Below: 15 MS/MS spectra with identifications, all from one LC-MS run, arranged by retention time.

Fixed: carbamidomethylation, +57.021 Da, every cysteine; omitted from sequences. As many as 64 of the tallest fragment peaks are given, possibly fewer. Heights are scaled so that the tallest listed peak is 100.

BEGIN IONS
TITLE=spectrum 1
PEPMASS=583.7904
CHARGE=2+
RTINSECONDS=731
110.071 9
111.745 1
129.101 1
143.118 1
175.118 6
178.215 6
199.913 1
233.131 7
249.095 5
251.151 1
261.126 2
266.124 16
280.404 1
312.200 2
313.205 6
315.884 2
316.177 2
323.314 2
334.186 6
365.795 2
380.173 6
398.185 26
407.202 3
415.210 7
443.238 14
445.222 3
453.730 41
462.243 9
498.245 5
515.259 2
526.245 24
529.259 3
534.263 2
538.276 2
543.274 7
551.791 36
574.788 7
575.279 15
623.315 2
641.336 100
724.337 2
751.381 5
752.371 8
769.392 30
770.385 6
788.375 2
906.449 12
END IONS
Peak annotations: 175.118: y1; 443.238: y4; 641.336: y6; 769.392: y7; 906.449: y8; 453.730: y8++; 261.126: b2; 398.185: b3; 526.245: b4; 724.337: b6; 751.381: y7-H2O; 752.371: y7-NH3; 445.222: y8-NH3++; 334.186: b3-CH4SO; 380.173: b3-H2O; 462.243: b4-CH4SO; 233.131: a2; 498.245: a4; 551.791: parent-CH4SO++; 574.788: parent-H2O++; 575.279: parent-NH3++; 251.151: LH internal; 266.124: HQ internal; 110.071: immonium H; 770.385: y7 13C
Candidate peptides:
1. M(+15.99)LHQPTPGNR (99%)

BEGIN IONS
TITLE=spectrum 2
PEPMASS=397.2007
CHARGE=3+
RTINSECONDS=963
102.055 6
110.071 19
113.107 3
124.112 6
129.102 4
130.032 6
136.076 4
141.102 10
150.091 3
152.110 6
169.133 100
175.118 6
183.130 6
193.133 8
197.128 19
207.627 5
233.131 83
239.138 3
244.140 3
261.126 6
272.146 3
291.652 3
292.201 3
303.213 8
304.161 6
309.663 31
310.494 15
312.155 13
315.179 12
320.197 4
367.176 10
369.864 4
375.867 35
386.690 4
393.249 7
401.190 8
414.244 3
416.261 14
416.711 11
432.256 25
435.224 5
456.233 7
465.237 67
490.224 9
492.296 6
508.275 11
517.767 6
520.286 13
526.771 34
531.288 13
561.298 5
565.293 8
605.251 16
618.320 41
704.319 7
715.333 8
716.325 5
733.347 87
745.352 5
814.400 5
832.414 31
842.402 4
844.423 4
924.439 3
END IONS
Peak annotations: 303.213: y2; 152.110: y2++; 432.256: y3; 561.298: y4; 618.320: y5; 309.663: y5++; 733.347: y6; 367.176: y6++; 832.414: y7; 416.711: y7++; 465.237: y8++; 310.494: y8+++; 261.126: b2; 129.102: y1-H2O; 414.244: y3-H2O; 207.627: y3-H2O++; 272.146: y4-H2O++; 715.333: y6-H2O; 716.325: y6-NH3; 814.400: y7-H2O; 456.233: y8-H2O++; 197.128: b2-CH4SO; 393.249: b4-CH4SO; 508.275: b5-CH4SO; 565.293: b6-CH4SO; 233.131: a2; 375.867: parent-CH4SO+++; 312.155: PVD internal; 102.055: immonium E
Candidate peptides:
1. M(+15.99)LPVDGEERK (99%)

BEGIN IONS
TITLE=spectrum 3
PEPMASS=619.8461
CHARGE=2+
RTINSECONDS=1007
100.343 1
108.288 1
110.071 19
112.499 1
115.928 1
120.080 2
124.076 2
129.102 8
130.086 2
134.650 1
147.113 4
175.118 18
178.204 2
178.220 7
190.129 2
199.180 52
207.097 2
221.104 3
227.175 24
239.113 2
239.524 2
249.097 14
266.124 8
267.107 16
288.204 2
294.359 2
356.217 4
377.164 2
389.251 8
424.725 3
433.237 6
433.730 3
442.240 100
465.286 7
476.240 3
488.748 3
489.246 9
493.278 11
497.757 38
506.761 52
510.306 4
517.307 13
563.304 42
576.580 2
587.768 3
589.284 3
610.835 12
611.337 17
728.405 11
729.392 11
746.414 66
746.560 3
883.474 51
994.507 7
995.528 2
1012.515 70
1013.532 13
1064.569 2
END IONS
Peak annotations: 175.118: y1; 288.204: y2; 389.251: y3; 517.307: y4; 746.414: y6; 883.474: y7; 442.240: y7++; 1012.515: y8; 506.761: y8++; 563.304: y9++; 227.175: b2; 356.217: b3; 493.278: b4; 476.240: b8++; 1064.569: b9; 728.405: y6-H2O; 729.392: y6-NH3; 433.237: y7-H2O++; 433.730: y7-NH3++; 994.507: y8-H2O; 497.757: y8-H2O++; 199.180: a2; 465.286: a4; 610.835: parent-H2O++; 611.337: parent-NH3++; 239.113: EH-CO internal; 249.097: EH-H2O internal; 266.124: HQ internal; 267.107: EH internal; 110.071: immonium H; 1013.532: y8 13C
Candidate peptides:
1. IIEHQTQTLR (99%)

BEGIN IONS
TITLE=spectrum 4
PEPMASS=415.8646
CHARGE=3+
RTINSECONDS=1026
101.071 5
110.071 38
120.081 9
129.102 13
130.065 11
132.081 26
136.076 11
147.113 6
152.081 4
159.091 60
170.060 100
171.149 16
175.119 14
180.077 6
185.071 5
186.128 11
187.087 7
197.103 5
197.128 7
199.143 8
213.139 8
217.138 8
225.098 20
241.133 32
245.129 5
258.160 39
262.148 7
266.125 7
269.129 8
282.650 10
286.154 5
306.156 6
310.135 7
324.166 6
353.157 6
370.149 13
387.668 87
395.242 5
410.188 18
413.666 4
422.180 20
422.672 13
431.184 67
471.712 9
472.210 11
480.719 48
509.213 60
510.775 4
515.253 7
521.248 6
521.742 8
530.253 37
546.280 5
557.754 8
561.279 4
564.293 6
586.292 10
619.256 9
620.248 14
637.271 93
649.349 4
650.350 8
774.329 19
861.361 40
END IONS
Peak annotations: 175.119: y1; 262.148: y2; 422.180: y3; 509.213: y4; 637.271: y5; 774.329: y6; 387.668: y6++; 861.361: y7; 431.184: y7++; 480.719: y8++; 530.253: y9++; 286.154: b2; 619.256: y5-H2O; 620.248: y5-NH3; 310.135: y5-H2O++; 422.672: y7-NH3++; 471.712: y8-H2O++; 472.210: y8-NH3++; 521.248: y9-H2O++; 521.742: y9-NH3++; 258.160: a2; 410.188: parent-NH3+++; 171.149: VV-CO internal; 197.103: SH-CO internal; 199.143: VV internal; 225.098: SH internal; 266.125: HQ internal; 306.156: VSH-H2O internal; 324.166: VSH internal; 353.157: SHQ internal; 101.071: immonium Q; 110.071: immonium H; 159.091: immonium W
Candidate peptides:
1. WVVSHQSCSR (99%)

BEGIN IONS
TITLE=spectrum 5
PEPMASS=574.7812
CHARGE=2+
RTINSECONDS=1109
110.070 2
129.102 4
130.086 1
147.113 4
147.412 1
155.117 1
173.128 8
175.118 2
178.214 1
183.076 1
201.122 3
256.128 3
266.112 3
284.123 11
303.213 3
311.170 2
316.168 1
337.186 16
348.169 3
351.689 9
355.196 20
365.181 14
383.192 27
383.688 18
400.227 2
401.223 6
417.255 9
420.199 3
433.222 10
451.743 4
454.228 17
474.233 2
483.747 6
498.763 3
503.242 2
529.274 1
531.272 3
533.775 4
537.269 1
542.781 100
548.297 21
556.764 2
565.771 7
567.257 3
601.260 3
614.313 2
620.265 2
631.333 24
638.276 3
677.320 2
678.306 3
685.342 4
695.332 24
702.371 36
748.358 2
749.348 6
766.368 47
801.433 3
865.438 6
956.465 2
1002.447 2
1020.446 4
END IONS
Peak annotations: 147.113: y1; 303.213: y2; 417.255: y3; 548.297: y4; 695.332: y5; 348.169: y5++; 766.368: y6; 383.688: y6++; 865.438: y7; 433.222: y7++; 483.747: y8++; 183.076: b2; 284.123: b3; 383.192: b4; 454.228: b5; 601.260: b6; 1002.447: b9; 129.102: y1-H2O; 130.086: y1-NH3; 400.227: y3-NH3; 531.272: y4-NH3; 631.333: y5-CH4SO; 678.306: y5-NH3; 316.168: y5-CH4SO++; 702.371: y6-CH4SO; 749.348: y6-NH3; 351.689: y6-CH4SO++; 801.433: y7-CH4SO; 401.223: y7-CH4SO++; 451.743: y8-CH4SO++; 266.112: b3-H2O; 365.181: b4-H2O; 537.269: b6-CH4SO; 256.128: a3; 355.196: a4; 542.781: parent-CH4SO++; 565.771: parent-H2O++; 173.128: TV-CO internal; 201.122: TV internal
Candidate peptides:
1. (-17.03)-QATVAM(+15.99)MNRK (95%)

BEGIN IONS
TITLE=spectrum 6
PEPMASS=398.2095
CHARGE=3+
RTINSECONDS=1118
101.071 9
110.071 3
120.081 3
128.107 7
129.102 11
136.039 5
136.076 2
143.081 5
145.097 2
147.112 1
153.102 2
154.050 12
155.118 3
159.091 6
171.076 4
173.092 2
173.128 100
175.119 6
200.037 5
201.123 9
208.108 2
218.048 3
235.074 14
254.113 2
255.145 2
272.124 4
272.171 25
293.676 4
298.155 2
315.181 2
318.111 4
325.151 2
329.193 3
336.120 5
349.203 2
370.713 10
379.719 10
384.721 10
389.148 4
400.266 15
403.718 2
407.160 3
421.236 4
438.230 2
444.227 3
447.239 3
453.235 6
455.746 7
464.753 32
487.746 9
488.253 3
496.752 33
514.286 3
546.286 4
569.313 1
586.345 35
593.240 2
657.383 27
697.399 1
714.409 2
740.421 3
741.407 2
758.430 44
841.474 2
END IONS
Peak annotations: 175.119: y1; 272.171: y2; 400.266: y3; 586.345: y4; 293.676: y4++; 657.383: y5; 329.193: y5++; 758.430: y6; 379.719: y6++; 453.235: y7++; 496.752: y8++; 546.286: y9++; 201.123: b2; 255.145: y2-NH3; 569.313: y4-NH3; 740.421: y6-H2O; 741.407: y6-NH3; 370.713: y6-H2O++; 841.474: y7-CH4SO; 421.236: y7-CH4SO++; 444.227: y7-H2O++; 464.753: y8-CH4SO++; 487.746: y8-H2O++; 514.286: y9-CH4SO++; 173.128: a2; 145.097: TA-CO internal; 173.092: TA internal; 235.074: SM(+15.99) internal; 315.181: WK internal; 318.111: SM(+15.99)T-H2O internal; 336.120: SM(+15.99)T internal; 407.160: SM(+15.99)TA internal; 159.091: immonium W; 488.253: y8-H2O++ 13C
Candidate peptides:
1. TVSM(+15.99)TAWKPR (99%)

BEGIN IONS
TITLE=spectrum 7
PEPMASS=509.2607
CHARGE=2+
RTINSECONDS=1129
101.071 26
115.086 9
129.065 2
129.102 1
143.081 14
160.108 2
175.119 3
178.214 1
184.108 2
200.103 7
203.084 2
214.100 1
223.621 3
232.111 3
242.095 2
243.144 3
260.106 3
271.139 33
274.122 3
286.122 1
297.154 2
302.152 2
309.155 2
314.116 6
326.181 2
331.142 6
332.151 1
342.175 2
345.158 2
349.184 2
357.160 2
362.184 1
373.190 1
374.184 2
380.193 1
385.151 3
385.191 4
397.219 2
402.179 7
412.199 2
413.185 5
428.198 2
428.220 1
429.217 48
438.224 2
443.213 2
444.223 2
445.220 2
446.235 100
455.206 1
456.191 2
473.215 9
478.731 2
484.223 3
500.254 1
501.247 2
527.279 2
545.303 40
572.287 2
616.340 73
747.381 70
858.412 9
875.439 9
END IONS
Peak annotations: 175.119: y1; 349.184: y3; 446.235: y4; 545.303: y5; 616.340: y6; 747.381: y7; 875.439: y8; 438.224: y8++; 143.081: b2; 271.139: b3; 402.179: b4; 473.215: b5; 572.287: b6; 428.220: y4-H2O; 858.412: y8-NH3; 385.151: b4-NH3; 455.206: b5-H2O; 456.191: b5-NH3; 115.086: a2; 243.144: a3; 374.184: a4; 445.220: a5; 500.254: parent-H2O++; 200.103: AQ internal; 203.084: MA internal; 232.111: QM-CO internal; 260.106: QM internal; 302.152: MAV internal; 331.142: AQM internal; 101.071: immonium Q; 332.151: AQM internal 13C
Candidate peptides:
1. AAQMAVPSSR (99%)

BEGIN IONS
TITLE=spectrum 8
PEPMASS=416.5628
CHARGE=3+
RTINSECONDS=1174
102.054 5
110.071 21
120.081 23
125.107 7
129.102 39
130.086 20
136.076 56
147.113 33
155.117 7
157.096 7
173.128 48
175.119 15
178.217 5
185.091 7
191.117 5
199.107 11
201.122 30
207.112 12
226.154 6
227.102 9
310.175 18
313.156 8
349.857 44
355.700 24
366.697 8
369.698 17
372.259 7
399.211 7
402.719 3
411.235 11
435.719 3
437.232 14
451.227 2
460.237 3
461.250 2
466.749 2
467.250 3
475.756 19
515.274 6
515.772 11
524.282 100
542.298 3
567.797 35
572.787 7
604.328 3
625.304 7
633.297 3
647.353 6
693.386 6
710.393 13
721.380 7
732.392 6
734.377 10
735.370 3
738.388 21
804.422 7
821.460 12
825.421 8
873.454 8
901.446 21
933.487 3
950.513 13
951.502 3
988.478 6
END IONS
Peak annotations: 147.113: y1; 310.175: y2; 821.460: y6; 411.235: y6++; 950.513: y7; 475.756: y7++; 524.282: y8++; 349.857: y8+++; 567.797: y9++; 201.122: b2; 825.421: b7; 129.102: y1-H2O; 130.086: y1-NH3; 402.719: y6-NH3++; 933.487: y7-NH3; 466.749: y7-H2O++; 515.274: y8-H2O++; 515.772: y8-NH3++; 173.128: a2; 157.096: SP-CO internal; 185.091: SP internal; 199.107: PE-CO internal; 227.102: PE internal; 399.211: QRN internal; 625.304: PEQRN internal; 738.388: PEQRNL internal; 102.054: immonium E; 136.076: immonium Y; 467.250: y7-H2O++ 13C; 951.502: y7 13C
Candidate peptides:
1. LSPEQRNLYK (99%)

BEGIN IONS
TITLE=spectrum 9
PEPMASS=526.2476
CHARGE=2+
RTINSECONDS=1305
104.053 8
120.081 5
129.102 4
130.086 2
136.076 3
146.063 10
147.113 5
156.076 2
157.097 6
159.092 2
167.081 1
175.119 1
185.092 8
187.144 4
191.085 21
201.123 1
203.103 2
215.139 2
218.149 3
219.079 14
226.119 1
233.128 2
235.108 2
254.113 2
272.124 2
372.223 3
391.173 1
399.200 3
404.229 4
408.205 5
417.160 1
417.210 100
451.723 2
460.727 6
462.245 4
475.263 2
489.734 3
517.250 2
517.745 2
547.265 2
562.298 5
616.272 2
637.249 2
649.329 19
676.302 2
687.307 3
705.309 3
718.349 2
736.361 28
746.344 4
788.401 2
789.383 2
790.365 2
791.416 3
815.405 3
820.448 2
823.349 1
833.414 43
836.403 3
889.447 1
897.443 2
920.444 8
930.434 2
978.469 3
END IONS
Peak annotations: 147.113: y1; 218.149: y2; 404.229: y3; 475.263: y4; 562.298: y5; 649.329: y6; 736.361: y7; 833.414: y8; 417.210: y8++; 920.444: y9; 460.727: y9++; 219.079: b2; 129.102: y1-H2O; 130.086: y1-NH3; 201.123: y2-NH3; 718.349: y7-H2O; 815.405: y8-H2O; 408.205: y8-H2O++; 451.723: y9-H2O++; 191.085: a2; 157.097: SP-CO internal; 167.081: SP-H2O internal; 185.092: SP internal; 254.113: SPS-H2O internal; 272.124: SPS internal; 616.272: PSSSAW internal; 104.053: immonium M; 159.092: immonium W
Candidate peptides:
1. MSPSSSAWAK (99%)

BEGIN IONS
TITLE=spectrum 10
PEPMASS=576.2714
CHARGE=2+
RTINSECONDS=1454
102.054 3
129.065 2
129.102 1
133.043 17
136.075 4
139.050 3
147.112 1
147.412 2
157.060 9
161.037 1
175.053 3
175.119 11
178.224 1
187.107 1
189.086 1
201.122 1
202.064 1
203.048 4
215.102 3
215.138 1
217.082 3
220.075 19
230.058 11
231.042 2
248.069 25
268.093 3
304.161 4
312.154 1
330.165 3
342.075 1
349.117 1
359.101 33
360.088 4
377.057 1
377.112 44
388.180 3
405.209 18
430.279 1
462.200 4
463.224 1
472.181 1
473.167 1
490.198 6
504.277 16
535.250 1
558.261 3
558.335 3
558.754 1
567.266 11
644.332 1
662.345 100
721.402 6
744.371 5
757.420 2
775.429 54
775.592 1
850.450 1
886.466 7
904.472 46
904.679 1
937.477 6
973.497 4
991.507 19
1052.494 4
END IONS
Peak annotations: 175.119: y1; 304.161: y2; 405.209: y3; 504.277: y4; 662.345: y6; 775.429: y7; 904.472: y8; 991.507: y9; 248.069: b2; 377.112: b3; 490.198: b4; 388.180: y3-NH3; 644.332: y6-H2O; 757.420: y7-H2O; 886.466: y8-H2O; 973.497: y9-H2O; 230.058: b2-H2O; 359.101: b3-H2O; 472.181: b4-H2O; 133.043: a1; 220.075: a2; 349.117: a3; 462.200: a4; 567.266: parent-H2O++; 189.086: SE-CO internal; 201.122: LS internal; 217.082: SE internal; 312.154: SEL-H2O internal; 330.165: SEL internal; 102.054: immonium E
Candidate peptides:
1. CSELSAVTER (99%)

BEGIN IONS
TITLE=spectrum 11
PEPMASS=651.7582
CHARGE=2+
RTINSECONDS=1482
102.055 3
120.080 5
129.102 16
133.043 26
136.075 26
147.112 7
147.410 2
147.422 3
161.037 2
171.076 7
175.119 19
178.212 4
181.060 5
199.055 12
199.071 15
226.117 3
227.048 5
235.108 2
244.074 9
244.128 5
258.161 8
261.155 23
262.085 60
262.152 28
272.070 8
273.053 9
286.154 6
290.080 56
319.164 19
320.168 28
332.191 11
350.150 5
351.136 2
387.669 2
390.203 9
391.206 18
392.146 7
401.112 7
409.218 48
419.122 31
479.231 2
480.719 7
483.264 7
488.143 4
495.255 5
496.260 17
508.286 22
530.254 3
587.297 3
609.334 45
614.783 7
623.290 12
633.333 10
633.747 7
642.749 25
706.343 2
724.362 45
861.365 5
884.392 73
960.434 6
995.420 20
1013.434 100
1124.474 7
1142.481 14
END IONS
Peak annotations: 175.119: y1; 262.152: y2; 409.218: y3; 508.286: y4; 609.334: y5; 724.362: y6; 884.392: y7; 1013.434: y8; 1142.481: y9; 290.080: b2; 419.122: b3; 391.206: y3-H2O; 995.420: y8-H2O; 1124.474: y9-H2O; 272.070: b2-H2O; 401.112: b3-H2O; 133.043: a1; 262.085: a2; 642.749: parent-H2O++; 235.108: FS internal; 102.055: immonium E; 120.080: immonium F
Candidate peptides:
1. CEECDTVFSR (99%)

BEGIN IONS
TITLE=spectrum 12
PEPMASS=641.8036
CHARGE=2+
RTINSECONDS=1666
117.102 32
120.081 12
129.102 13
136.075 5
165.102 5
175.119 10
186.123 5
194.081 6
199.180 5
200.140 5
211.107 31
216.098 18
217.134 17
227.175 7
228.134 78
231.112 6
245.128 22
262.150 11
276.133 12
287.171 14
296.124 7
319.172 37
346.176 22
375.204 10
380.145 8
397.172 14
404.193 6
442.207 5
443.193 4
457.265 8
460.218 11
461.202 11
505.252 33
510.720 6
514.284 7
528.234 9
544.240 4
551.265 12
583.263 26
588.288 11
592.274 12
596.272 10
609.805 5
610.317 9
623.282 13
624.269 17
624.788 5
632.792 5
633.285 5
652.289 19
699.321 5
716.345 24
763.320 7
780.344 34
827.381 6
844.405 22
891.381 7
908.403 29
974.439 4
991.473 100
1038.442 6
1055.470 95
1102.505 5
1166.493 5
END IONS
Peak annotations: 175.119: y1; 262.150: y2; 319.172: y3; 505.252: y4; 652.289: y5; 780.344: y6; 908.403: y7; 1055.470: y8; 528.234: y8++; 592.274: y9++; 228.134: b2; 375.204: b3; 588.288: y5-CH4SO; 716.345: y6-CH4SO; 763.320: y6-NH3; 844.405: y7-CH4SO; 891.381: y7-NH3; 991.473: y8-CH4SO; 1038.442: y8-NH3; 1166.493: y9-NH3; 583.263: y9-H2O++; 211.107: b2-NH3; 200.140: a2; 609.805: parent-CH4SO++; 632.792: parent-H2O++; 633.285: parent-NH3++; 276.133: QF internal; 404.193: QFQ internal; 120.081: immonium F
Candidate peptides:
1. VQFQQM(+15.99)WGSR (99%)

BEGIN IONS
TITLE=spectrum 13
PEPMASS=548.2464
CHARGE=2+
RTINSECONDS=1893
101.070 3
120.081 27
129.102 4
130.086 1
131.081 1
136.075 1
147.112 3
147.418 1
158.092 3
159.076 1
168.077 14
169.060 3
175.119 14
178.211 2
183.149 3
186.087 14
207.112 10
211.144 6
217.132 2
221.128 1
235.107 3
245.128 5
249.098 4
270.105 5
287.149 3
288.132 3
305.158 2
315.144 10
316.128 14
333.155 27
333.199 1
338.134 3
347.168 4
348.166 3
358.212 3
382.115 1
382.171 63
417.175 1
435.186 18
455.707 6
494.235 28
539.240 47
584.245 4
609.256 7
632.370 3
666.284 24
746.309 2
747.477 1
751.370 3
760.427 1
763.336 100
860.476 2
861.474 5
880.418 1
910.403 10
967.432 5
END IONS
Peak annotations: 175.119: y1; 347.168: y3; 494.235: y4; 609.256: y5; 666.284: y6; 763.336: y7; 382.171: y7++; 910.403: y8; 455.707: y8++; 967.432: y9; 186.087: b2; 333.155: b3; 746.309: y7-NH3; 168.077: b2-H2O; 169.060: b2-NH3; 315.144: b3-H2O; 316.128: b3-NH3; 584.245: b6-H2O; 101.070: a1; 158.092: a2; 305.158: a3; 539.240: parent-H2O++; 217.132: FP-CO internal; 245.128: FP internal; 270.105: PGD internal; 417.175: FPGD internal; 120.081: immonium F
Candidate peptides:
1. QGFPGDFGDR (99%)

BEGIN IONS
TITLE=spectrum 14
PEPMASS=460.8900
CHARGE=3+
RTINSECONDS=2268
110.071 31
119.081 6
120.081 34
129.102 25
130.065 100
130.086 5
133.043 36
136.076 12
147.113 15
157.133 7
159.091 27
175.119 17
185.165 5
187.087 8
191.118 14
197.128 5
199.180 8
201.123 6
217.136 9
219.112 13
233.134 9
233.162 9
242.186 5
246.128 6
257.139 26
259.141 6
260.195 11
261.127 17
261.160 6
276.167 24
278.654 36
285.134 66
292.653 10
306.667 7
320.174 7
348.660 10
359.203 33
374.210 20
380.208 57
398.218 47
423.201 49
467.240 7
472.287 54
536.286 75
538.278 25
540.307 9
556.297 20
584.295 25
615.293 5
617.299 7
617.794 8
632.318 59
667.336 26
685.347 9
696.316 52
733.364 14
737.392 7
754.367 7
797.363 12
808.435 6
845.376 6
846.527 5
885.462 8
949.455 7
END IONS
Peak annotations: 175.119: y1; 276.167: y2; 423.201: y3; 536.286: y4; 696.316: y5; 348.660: y5++; 797.363: y6; 285.134: b2; 398.218: b3; 584.295: b4; 292.653: b4++; 685.347: b5; 845.376: b6; 259.141: y2-NH3; 359.203: y3-CH4SO; 472.287: y4-CH4SO; 632.318: y5-CH4SO; 733.364: y6-CH4SO; 380.208: b3-H2O; 667.336: b5-H2O; 257.139: a2; 556.297: a4; 233.134: LM(+15.99)-CO internal; 233.162: FL-CO internal; 261.127: LM(+15.99) internal; 261.160: FL internal; 110.071: immonium H; 120.081: immonium F; 133.043: immonium C(cam); 159.091: immonium W
Candidate peptides:
1. HFLWTCLM(+15.99)TR (99%)

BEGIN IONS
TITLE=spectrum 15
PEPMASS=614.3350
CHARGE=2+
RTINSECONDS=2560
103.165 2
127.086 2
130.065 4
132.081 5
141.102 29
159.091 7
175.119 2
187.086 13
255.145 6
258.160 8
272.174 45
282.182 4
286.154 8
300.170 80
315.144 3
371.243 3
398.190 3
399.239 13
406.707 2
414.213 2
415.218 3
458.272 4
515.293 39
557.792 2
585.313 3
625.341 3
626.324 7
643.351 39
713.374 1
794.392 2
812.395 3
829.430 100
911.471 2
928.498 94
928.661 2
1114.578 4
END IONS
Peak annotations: 175.119: y1; 272.174: y2; 371.243: y3; 458.272: y4; 515.293: y5; 643.351: y6; 829.430: y7; 415.218: y7++; 928.498: y8; 1114.578: y9; 557.792: y9++; 300.170: b2; 399.239: b3; 585.313: b4; 713.374: b5; 255.145: y2-NH3; 625.341: y6-H2O; 626.324: y6-NH3; 812.395: y7-NH3; 406.707: y7-NH3++; 911.471: y8-NH3; 258.160: WV-CO internal; 286.154: WV internal; 315.144: WQ internal; 414.213: VWQ internal; 159.091: immonium W
Candidate peptides:
1. LWVWQGSVPR (99%)

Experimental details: The sample: run type: standard; material: synthetic tryptic peptide pool. Spectra were recorded on Orbitrap Fusion ETD using HCD fragmentation. These are synthetic peptides, not a digest.